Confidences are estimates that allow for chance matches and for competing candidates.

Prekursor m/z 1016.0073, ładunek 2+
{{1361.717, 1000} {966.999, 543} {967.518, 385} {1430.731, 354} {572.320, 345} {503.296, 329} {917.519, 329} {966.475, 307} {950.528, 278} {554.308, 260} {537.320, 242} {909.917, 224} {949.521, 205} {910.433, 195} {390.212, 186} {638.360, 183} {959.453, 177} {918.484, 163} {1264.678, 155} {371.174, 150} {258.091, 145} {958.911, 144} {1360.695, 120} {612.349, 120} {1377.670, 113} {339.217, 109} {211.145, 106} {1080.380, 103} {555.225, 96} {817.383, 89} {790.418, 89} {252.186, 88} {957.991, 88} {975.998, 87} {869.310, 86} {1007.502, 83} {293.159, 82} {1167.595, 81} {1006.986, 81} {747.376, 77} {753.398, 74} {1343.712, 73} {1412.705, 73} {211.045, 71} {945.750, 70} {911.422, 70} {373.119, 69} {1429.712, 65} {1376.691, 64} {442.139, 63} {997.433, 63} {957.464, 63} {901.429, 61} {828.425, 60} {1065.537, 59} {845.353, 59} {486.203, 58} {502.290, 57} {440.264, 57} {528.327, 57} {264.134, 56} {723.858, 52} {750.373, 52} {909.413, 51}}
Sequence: IPC(cam)K(+4)S(ph)PPPELTDTATSTK(+4)
Posterior probability: 99%
Mods: carbamidomethylation on C3, a SILAC label on K4, phosphorylation on S5 and a SILAC label on K18
Molecular formula: C83H132[2H]8N21O33PS
Theoretical neutral mass: 2029.9883 Da
Mass error: +5.8 ppm
Matched intensity: 45%
Backbone bonds with an ion: 11 of 17
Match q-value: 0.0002
Source protein: Proliferation marker protein Ki-67 (MKI67, P46013)
Residues: 2584-2601
Organism: Homo sapiens
Measured neutral mass: 2030.000 Da
Order not shown by the fragments: P8-L10, T11-D12, T13-A14, T17-K18
Matched peaks: y13 (1361.717); prec-H3PO4 2+ (966.999); y14-H3PO4 (1430.731); b5-H3PO4 (572.320); b4 (503.296); internal PC(cam)K(+4) (390.212); y17 2+ (959.453); b3 (371.174); internal PC(cam) (258.091); y6 (612.349); y3 (339.217); b2 (211.145); y2 (252.186); prec-NH3 2+ (1007.502); internal C(cam)K(+4) (293.159); y11 (1167.595); prec-H2O 2+ (1006.986); b14-H3PO4 2+ (747.376); y13-H2O (1343.712); y8 (828.425); y4 (440.264)

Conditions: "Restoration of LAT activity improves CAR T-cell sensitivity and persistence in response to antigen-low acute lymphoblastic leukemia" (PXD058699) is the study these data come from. Sample: Homo sapiens. Recorded for this sample: strain: Jurkat (CD22BBz CAR clone) co-incubated with NALM6; material: cells; time: 15 min co-incubation; extract: phosphopeptides (TiO2 and Fe-NTA enrichment); fraction: high pH fraction 11. The protein sample was treated with trypsin for digestion. MS/MS on Q Exactive HF-X, fragmentation by HCD.